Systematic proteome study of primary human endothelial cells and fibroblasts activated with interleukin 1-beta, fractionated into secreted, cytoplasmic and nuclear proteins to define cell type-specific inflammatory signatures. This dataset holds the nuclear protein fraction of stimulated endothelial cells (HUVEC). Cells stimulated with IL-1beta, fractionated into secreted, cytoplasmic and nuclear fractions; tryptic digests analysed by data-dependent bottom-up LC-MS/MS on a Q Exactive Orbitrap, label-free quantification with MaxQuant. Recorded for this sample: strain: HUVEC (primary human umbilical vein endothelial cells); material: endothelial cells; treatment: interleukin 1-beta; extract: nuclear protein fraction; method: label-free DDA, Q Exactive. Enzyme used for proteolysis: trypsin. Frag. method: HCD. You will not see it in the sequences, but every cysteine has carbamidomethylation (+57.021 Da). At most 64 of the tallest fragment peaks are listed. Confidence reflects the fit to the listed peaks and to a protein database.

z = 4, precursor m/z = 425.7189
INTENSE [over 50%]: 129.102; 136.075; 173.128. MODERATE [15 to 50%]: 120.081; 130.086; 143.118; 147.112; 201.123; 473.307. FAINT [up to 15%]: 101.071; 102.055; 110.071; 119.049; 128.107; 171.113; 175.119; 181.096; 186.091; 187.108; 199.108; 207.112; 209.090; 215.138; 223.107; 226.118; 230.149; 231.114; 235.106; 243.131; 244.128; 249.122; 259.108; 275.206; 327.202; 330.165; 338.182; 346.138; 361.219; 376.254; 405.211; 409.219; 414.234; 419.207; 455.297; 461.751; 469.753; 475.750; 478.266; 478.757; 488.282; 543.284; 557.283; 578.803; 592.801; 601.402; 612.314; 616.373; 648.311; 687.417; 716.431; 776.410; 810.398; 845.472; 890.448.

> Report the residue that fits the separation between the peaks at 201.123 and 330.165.
The residue mass of glutamate (E) is 129.043, which matches the gap of 129.042.

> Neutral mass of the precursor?
First m/z − 1.00728, then × 4: 1698.846 Da.

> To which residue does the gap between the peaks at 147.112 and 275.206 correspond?
Subtraction gives 128.094, which matches the residue mass of lysine (K) (128.095).

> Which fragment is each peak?
| m/z | ion |
|---|---|
| 147.112 | y1+ +K |
| 275.206 | y2+ +K |
| 376.254 | y3+ +T |
| 473.307 | y4+ +P |
| 601.402 | y5+ +K |
| 716.431 | y6+ +D |
| 845.472 | y7+ +E |
| 612.314 | y10++ +SYQ |
| 201.123 | b2+ +SL |
| 330.165 | b3+ +E |
| 129.102 | y1-H2O+ |
| 130.086 | y1-NH3+ |
| 455.297 | y4-H2O+ |
| 414.234 | y7-H2O++ |
| 478.266 | y8-H2O++ |
| 478.757 | y8-NH3++ |
| 173.128 | a2+ |
| 171.113 | int(PT-CO) |
| 181.096 | int(PT-H2O) |
| 199.108 | int(PT) |
| 207.112 | int(FS-CO) |
| 215.138 | int(LE-CO) |
| 230.149 | int(TK) |
| 235.106 | int(FS) |
| 243.131 | int(LE) |
| 244.128 | int(DK) |
| 327.202 | int(KPT) |
| 101.071 | immonium Q |
| 102.055 | immonium E |
| 120.081 | immonium F |
| 136.075 | immonium Y |

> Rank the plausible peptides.
- SLEFSYQEDKPTKK | almost certain, 99%

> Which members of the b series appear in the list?
b2 and b3.